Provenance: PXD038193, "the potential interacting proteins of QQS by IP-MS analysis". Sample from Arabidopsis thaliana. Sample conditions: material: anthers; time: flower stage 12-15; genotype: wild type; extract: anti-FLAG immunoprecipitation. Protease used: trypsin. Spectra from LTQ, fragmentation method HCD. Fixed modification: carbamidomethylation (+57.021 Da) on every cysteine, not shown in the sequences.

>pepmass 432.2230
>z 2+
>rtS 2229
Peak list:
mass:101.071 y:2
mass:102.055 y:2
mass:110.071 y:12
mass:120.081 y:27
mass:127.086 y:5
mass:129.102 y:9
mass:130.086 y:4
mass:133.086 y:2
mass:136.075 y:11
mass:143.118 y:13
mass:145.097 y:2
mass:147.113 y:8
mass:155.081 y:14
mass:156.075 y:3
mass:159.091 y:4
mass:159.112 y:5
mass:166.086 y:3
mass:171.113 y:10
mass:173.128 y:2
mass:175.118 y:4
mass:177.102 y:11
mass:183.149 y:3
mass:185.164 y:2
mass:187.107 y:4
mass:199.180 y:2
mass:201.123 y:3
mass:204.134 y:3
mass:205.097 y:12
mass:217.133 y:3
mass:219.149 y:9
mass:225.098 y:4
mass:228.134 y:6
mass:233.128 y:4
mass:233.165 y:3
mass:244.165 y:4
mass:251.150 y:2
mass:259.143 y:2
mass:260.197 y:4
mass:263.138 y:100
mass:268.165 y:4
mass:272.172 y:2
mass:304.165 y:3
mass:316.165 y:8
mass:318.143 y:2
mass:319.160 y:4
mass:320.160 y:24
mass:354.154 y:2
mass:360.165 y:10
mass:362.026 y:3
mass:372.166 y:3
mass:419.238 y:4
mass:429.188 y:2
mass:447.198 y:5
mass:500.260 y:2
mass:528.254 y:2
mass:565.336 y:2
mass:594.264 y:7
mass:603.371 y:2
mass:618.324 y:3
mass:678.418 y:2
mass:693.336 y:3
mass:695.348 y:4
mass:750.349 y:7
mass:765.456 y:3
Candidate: LGVFSHGF
Estimated confidence: probable, 95%
Also possible: none in contention
Mods: none | Monoisotopic mass: 862.4337 Da | Observed mass: 862.431 Da | Specificity: one end was not made by the enzyme | Stretches of unproven order: H6-G7
Ions assigned:
imm F	120.081
a2	143.118
y2-H2O	205.097
imm H	110.071
y3	360.165
b2	171.113
y7	750.349
y5	594.264
y4	447.198
int(GVF)	304.165
y6	693.336
y1	166.086
int(FSH)	372.166
int(FSH-H2O)	354.154
y4-H2O	429.188